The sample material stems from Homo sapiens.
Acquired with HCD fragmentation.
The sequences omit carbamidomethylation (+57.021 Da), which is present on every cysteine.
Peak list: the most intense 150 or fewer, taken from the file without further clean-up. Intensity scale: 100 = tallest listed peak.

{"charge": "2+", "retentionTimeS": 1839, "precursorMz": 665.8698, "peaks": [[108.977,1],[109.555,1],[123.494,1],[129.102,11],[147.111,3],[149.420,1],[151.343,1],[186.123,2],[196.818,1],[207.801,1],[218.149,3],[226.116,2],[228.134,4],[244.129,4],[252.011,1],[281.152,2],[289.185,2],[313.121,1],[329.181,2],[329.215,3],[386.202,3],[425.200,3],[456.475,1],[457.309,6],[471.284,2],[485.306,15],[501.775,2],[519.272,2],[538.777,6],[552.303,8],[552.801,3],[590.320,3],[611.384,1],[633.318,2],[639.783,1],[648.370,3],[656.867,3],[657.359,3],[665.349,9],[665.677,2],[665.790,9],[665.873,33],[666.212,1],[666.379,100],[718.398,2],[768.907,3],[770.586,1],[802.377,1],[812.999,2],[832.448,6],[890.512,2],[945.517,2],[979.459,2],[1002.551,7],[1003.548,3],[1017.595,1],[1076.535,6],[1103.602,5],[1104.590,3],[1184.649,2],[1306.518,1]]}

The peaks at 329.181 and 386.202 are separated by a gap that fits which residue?
They sit 57.021 apart, and that matches glycine (G) (residue mass 57.021).

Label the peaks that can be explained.
147.11: y1 +K
218.15: y2 +A
289.19: y3 +A
519.27: y5 +ET
590.32: y6 +A
718.40: y7 +K
832.45: y8 +N
945.52: y9 +L
1002.55: y10 +G
501.78: y10²⁺
1103.60: y11 +T
552.30: y11²⁺
228.13: b3 +GGL
329.18: b4 +T
386.20: b5 +G
129.10: y1-H2O
656.87: p-H2O²⁺
657.36: p-NH3²⁺
226.12: int. TAA-H2O
244.13: int. TAA
552.80: y11²⁺ iso1
1003.55: y10 iso1

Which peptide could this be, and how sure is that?
GGLTGLNKAETAAK [0.99]

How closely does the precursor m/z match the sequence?
Theoretical m/z 665.8699; mass error -0.1 ppm.